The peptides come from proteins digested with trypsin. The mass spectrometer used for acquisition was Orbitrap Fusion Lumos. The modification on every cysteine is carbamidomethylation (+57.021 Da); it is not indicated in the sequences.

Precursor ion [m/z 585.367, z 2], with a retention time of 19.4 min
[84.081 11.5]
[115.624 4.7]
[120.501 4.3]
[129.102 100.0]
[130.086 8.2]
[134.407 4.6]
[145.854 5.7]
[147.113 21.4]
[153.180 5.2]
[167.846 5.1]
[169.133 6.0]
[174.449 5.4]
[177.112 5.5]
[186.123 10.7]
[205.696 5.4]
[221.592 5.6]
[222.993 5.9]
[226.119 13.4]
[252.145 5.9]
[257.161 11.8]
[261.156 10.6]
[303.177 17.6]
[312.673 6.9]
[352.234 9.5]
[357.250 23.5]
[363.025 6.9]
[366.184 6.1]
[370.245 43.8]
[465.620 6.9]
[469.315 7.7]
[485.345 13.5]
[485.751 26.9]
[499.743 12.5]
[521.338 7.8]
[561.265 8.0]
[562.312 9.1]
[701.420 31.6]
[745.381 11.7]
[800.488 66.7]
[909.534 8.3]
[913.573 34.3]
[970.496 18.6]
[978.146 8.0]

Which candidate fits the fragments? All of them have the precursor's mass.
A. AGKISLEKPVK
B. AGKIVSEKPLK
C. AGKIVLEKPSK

B. The b and y ion matches total 6 for A, 10 for B and 8 for C.

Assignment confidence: 99%
Peak annotations: imm K-NH3 84.081, y1-H2O 129.102, y1-NH3 130.086, y1 147.113, int GK 186.123, b3 257.161, b4-H2O 352.234, y3 357.250, b4 370.245, b5 469.315, y4 485.345, y9++ 521.338, y6 701.420, y7 800.488, y8 913.573